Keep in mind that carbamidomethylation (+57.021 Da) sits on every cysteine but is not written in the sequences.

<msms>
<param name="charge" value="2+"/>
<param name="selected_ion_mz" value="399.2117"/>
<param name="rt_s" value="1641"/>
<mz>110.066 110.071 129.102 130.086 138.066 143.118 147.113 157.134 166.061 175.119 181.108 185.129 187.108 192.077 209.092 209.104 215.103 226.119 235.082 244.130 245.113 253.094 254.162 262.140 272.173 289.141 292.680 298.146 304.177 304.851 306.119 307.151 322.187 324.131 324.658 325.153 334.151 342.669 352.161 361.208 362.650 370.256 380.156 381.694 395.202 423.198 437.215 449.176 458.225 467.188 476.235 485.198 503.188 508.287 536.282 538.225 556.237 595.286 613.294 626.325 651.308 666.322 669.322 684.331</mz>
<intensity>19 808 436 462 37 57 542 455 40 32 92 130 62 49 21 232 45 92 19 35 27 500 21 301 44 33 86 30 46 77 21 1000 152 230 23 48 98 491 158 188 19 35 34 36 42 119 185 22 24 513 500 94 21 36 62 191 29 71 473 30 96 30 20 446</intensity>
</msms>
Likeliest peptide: LAHDVDK 0.99
Elemental formula: C34H56N10O12; Mass error: +1.2 ppm; Explained intensity: 87%; Protein match: Cell division protein ZapA (zapA, A0A857DG23)
What each peak is: 110.071 (imm(H)), 129.102 (y1-H2O+), 130.086 (y1-NH3+), 147.113 (y1+), 157.134 (a2+), 181.108 (AH-CO internal), 185.129 (b2+), 187.108 (DV-CO internal), 209.104 (AH internal), 215.103 (DV internal), 244.130 (y2-H2O+), 245.113 (y2-NH3+), 253.094 (HD internal), 262.140 (y2+), 298.146 (y5-H2O++), 304.177 (b3-H2O+), 307.151 (y5++), 322.187 (b3+), 324.131 (AHD internal), 342.669 (y6++), 352.161 (HDV internal), 361.208 (y3+), 423.198 (AHDV internal), 437.215 (b4+), 458.225 (y4-H2O+), 467.188 (HDVD internal), 476.235 (y4+), 508.287 (a5+), 536.282 (b5+), 595.286 (y5-H2O+), 613.294 (y5+), 651.308 (b6+), 666.322 (y6-H2O+), 684.331 (y6+)

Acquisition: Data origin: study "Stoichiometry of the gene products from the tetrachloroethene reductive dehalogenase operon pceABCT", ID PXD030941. The sample derives from Dehalobacter restrictus. The digest was prepared with trypsin. The mass spectrometer used was Orbitrap Exploris 480, with HCD as the fragmentation method.